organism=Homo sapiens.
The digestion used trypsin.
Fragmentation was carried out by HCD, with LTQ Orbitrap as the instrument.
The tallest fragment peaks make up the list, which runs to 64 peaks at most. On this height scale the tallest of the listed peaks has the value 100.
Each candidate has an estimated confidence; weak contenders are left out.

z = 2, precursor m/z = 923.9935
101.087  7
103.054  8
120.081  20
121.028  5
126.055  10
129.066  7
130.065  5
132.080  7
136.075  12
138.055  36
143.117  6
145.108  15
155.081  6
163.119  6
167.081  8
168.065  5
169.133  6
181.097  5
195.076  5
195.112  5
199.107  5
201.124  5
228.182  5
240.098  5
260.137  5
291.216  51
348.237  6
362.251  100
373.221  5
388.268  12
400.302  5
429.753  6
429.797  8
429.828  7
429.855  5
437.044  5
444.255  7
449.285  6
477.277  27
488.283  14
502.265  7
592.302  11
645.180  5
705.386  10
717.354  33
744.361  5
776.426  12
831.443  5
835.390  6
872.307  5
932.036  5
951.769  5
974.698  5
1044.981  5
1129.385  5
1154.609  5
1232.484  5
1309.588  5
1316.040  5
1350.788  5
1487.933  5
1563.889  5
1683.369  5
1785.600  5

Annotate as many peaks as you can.
291.216 = y1 +K[iTRAQ4plex], 362.251 = y2 +A, 477.277 = y3 +D, 592.302 = y4 +D, 705.386 = y5 +L, 776.426 = y6 +A, 488.283 = b3 +[iTRAQ4plex]-ITE, 717.354 = b5 +ND, 145.108 = cleaved tag

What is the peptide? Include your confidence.
[iTRAQ4plex]-ITENDIQIALDDAK[iTRAQ4plex] - 90%

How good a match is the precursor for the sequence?
theoretical_mz=924.0036; error=-11.0 ppm.